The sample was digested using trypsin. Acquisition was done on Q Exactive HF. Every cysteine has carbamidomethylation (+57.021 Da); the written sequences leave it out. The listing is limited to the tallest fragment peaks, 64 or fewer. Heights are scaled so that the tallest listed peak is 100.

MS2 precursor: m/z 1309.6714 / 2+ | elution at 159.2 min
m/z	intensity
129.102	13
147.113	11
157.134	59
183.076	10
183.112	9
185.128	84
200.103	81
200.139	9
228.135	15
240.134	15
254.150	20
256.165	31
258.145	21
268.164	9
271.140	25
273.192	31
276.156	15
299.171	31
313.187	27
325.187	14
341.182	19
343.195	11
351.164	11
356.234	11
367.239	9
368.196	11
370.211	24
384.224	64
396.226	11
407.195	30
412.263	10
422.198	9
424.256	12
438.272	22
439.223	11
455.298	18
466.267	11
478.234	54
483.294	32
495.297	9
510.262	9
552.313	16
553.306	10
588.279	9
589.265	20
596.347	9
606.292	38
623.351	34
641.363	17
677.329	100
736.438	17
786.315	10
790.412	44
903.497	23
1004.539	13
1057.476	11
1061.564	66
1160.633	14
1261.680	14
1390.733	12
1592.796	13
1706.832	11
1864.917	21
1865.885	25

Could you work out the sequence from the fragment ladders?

In neutral form, the 2+ precursor at m/z 1309.6714 has a mass of 2617.328 Da.

Stepping through the y ions from the C-terminus, beginning from water plus a proton (19.018):
y1 147.113: +128.095 = K
y2 276.156: +129.043 = E
y3 407.195: +131.039 = M
y4 478.234: +71.039 = A
y5 606.292: +128.058 = Q
y6 677.329: +71.037 = A
y7 790.412: +113.083 = L/I
y8 903.497: +113.085 = L/I
y9 1004.539: +101.042 = T
y10 1061.564: +57.025 = G
y11 1160.633: +99.069 = V
y12 1261.680: +101.047 = T
y13 1390.733: +129.053 = E
y15 1592.796: +202.063 = tentatively A + M, or D + S, order unknown
y16 1706.832: +114.036 = N
y18 1864.917: +158.085 = tentatively A + S, or G + T, order unknown
Between the last y ion and the whole peptide (MH+): 753.42 = an unresolved gap

b series, read from the N-terminus, starting from a proton (1.007):
b2 185.128: +184.121 = tentatively A + L/I, order unknown
b3 256.165: +71.037 = A
b4 384.224: +128.059 = Q
b5 483.294: +99.070 = V
b7 641.363: +158.069 = tentatively A + S, or G + T, order unknown

Given the precursor mass, the b ion at 641.363 and the y ion at 1864.917 break bonds that are 113.06 apart: L/I

From these steps alone: [184.121]AQV[158.069]L[158.085]N[202.063]ETVGTLLAQAMEK. Read L as L or I.

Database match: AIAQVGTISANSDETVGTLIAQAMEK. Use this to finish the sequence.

- AI: calculated 184.121, observed 184.121
- GT: calculated 158.069, observed 158.069
- SA: calculated 158.069, observed 158.085
- SD: calculated 202.059, observed 202.063
Peptide mass: 2617.327 Da (calculated).

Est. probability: 99%
Labelled peaks: 129.102: y(1)-18; 147.113: y(1); 157.134: a(2); 185.128: b(2); 200.103: int(AQ); 200.139: int(QV-28); 228.135: int(QV); 256.165: b(3); 258.145: y(2)-18; 271.140: int(AQA); 276.156: y(2); 299.171: int(AQV); 313.187: int(IAQ); 384.224: b(4); 407.195: y(3); 455.298: a(5); 466.267: b(5)-17; 478.234: y(4); 483.294: b(5); 588.279: y(5)-18; 589.265: y(5)-17; 606.292: y(5); 623.351: b(7)-18; 641.363: b(7); 677.329: y(6); 736.438: b(8)-18; 790.412: y(7); 903.497: y(8); 1004.539: y(9); 1061.564: y(10); 1160.633: y(11); 1261.680: y(12); 1390.733: y(13); 1592.796: y(15); 1706.832: y(16); 1864.917: y(18)